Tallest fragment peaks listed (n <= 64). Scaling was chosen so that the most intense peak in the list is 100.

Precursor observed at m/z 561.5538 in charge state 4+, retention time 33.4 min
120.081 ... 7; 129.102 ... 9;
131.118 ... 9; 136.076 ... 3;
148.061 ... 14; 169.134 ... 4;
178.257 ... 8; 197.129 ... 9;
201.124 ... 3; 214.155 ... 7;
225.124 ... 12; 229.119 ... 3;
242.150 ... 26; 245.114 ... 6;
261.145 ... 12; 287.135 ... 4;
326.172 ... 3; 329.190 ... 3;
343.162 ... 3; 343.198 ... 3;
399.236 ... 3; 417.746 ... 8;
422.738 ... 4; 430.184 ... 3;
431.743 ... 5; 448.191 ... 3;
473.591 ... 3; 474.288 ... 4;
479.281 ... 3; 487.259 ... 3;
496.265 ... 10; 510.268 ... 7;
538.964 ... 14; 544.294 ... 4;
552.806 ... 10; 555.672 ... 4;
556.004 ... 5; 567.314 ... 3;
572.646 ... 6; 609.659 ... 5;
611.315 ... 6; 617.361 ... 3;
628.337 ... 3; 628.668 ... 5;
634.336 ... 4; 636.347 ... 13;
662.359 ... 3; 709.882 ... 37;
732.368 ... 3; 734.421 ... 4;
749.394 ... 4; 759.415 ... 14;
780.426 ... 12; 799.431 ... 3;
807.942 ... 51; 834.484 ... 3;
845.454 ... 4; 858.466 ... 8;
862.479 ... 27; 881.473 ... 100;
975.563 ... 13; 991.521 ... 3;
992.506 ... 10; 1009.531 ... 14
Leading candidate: QLTGQTPVFSKARYTVRSFG - 0.90
Mods: none | Formula: C101H159N29O29 | Monoisotopic mass: 2242.1859 Da | Intensity explained: 43% | Cleavages seen: 7 of 19 | Measured neutral mass: 2242.186 Da | Residues the ladder does not order: Q1-L2, G4-Q5, S10-G20
Fragment assignments:
120.081 ... 7 imm(F); 129.102 ... 9 ?;
131.118 ... 9 ?; 136.076 ... 3 imm(Y);
148.061 ... 14 ?; 169.134 ... 4 internal PV-CO;
178.257 ... 8 ?; 197.129 ... 9 internal PV;
201.124 ... 3 internal TV; 214.155 ... 7 a2;
225.124 ... 12 b2-NH3; 229.119 ... 3 ?;
242.150 ... 26 b2; 245.114 ... 6 ?;
261.145 ... 12 ?; 287.135 ... 4 internal TGQ;
326.172 ... 3 b3-NH3; 329.190 ... 3 ?;
343.162 ... 3 ?; 343.198 ... 3 b3;
399.236 ... 3 ?; 417.746 ... 8 ?;
422.738 ... 4 ?; 430.184 ... 3 ?;
431.743 ... 5 ?; 448.191 ... 3 ?;
473.591 ... 3 y12 3+; 474.288 ... 4 ?;
479.281 ... 3 ?; 487.259 ... 3 ?;
496.265 ... 10 ?; 510.268 ... 7 b5-H2O;
538.964 ... 14 y14 3+; 544.294 ... 4 ?;
552.806 ... 10 ?; 555.672 ... 4 ?;
556.004 ... 5 ?; 567.314 ... 3 ?;
572.646 ... 6 y15 3+; 609.659 ... 5 ?;
611.315 ... 6 b6-H2O; 617.361 ... 3 ?;
628.337 ... 3 ?; 628.668 ... 5 ?;
634.336 ... 4 y17 3+; 636.347 ... 13 y11 2+;
662.359 ... 3 ?; 709.882 ... 37 y12 2+;
732.368 ... 3 ?; 734.421 ... 4 ?;
749.394 ... 4 ?; 759.415 ... 14 y13 2+;
780.426 ... 12 b14-H2O 2+; 799.431 ... 3 y14-NH3 2+;
807.942 ... 51 y14 2+; 834.484 ... 3 ?;
845.454 ... 4 ?; 858.466 ... 8 y15 2+;
862.479 ... 27 ?; 881.473 ... 100 ?;
975.563 ... 13 ?; 991.521 ... 3 ?;
992.506 ... 10 ?; 1009.531 ... 14 ?

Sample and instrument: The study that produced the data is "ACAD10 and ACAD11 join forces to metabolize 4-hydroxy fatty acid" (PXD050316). The sample was taken from Homo sapiens. Conditions of this sample: material: cell lysate affinity pull-down; extract: anti-HA pull-down. Digestion of the proteins employed Glu-C. Fragmentation by HCD; spectra measured on Orbitrap Fusion Lumos.